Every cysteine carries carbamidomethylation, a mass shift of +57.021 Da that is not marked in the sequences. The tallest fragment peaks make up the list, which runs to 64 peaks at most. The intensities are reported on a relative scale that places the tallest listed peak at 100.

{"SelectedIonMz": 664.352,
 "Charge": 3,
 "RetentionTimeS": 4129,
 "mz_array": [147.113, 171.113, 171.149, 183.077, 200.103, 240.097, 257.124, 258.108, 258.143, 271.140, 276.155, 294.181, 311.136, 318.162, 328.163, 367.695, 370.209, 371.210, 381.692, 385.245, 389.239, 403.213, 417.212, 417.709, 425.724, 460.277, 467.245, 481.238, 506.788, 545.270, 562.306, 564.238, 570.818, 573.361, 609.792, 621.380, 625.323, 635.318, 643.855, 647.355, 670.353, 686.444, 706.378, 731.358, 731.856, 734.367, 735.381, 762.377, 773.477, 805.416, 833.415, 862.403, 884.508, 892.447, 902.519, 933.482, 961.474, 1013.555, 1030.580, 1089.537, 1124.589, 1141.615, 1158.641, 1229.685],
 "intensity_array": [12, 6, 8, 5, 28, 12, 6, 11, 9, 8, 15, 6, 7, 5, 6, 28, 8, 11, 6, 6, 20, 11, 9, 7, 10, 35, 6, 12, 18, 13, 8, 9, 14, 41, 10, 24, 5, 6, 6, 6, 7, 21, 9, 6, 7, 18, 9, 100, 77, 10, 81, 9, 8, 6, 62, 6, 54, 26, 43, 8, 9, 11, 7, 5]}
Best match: YERDVVAQQESILALEK (confidence 99%)
PTMs: none | Molecular formula: C87H143N23O30 | Share of listed intensity explained: 76% | From protein: Transcription initiation factor TFIID subunit 2 (TAF2, Q6P1X5) | Position in protein: 655-671 | Neutral mass: 1990.034 Da
Fragment matches: [(147.113, "y1"), (276.155, "y2"), (389.239, "y3"), (460.277, "y4"), (573.361, "y5"), (686.444, "y6"), (773.477, "y7"), (902.519, "y8"), (1030.580, "y9"), (1158.641, "y10"), (1229.685, "y11"), (564.238, "b4"), (762.377, "b6"), (381.692, "b6²⁺"), (833.415, "b7"), (417.212, "b7²⁺"), (961.474, "b8"), (481.238, "b8²⁺"), (1089.537, "b9"), (545.270, "b9²⁺"), (609.792, "b10²⁺"), (258.143, "y2-H2O"), (884.508, "y8-H2O"), (1013.555, "y9-NH3"), (506.788, "y9-H2O²⁺"), (1141.615, "y10-NH3"), (570.818, "y10-H2O²⁺"), (805.416, "a7"), (933.482, "a8"), (171.113, "int(VA)"), (200.103, "int(AQ)"), (240.097, "int(QE-H2O)"), (257.124, "int(QQ)"), (258.108, "int(QE)"), (328.163, "int(AQQ)"), (385.245, "int(SILA)")]

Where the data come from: The sample was sourced from Homo sapiens. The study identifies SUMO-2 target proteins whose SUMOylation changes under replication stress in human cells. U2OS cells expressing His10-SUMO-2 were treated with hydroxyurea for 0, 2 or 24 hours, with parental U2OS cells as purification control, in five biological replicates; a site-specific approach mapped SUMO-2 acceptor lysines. Sample conditions: strain: U2OS; treatment: hydroxyurea; time: 24 h; extract: His10-SUMO-2 conjugate purification (denaturing). Proteins were cut into peptides with trypsin. Fragmentation used: HCD.